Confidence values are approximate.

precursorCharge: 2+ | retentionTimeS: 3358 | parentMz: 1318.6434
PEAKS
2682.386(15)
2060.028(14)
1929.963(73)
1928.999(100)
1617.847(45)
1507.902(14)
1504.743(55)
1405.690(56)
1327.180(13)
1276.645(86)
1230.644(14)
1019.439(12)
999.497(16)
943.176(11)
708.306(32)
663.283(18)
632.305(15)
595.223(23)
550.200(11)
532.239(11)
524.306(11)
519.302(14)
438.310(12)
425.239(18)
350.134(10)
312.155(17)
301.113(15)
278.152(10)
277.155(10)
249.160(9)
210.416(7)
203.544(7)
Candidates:
1) IYGENMPDVLVEPTTTEEVAAVMK (very likely, 90%)
Modifications: none | Chemical formula: C115H186N26O40S2 | Share of listed intensity explained: 66% | Taxon: Pseudoramibacter alactolyticus | Measured neutral mass: 2635.272 Da | Residues the ladder does not order: I1-Y2, G3-N5, P7-V9, P13-V19, A20-V22, M23-K24
Assignments: a2 at 249.16, b2 at 277.16, y2 at 278.15, internal-GEN at 301.11, internal-PDV at 312.16, internal-YGE at 350.13, internal-PDVL at 425.24, y5 at 519.30, internal-PDVLV at 524.31, b6 at 708.31, b9 at 1019.44, y12 at 1276.65, y13 at 1405.69, y14 at 1504.74, y15 at 1617.85, y18 at 1929.00, y19 at 2060.03

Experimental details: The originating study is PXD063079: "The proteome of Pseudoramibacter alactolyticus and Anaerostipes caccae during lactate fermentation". The study's record names Anaerostipes caccae and Pseudoramibacter alactolyticus. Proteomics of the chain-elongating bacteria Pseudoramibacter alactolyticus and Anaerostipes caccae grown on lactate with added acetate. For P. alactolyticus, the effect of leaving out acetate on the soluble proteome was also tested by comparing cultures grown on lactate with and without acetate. The sample: material: cells; time: mid-exponential phase. Proteins were cut into peptides with trypsin. The instrument in this experiment was Q Exactive; ions were fragmented by HCD.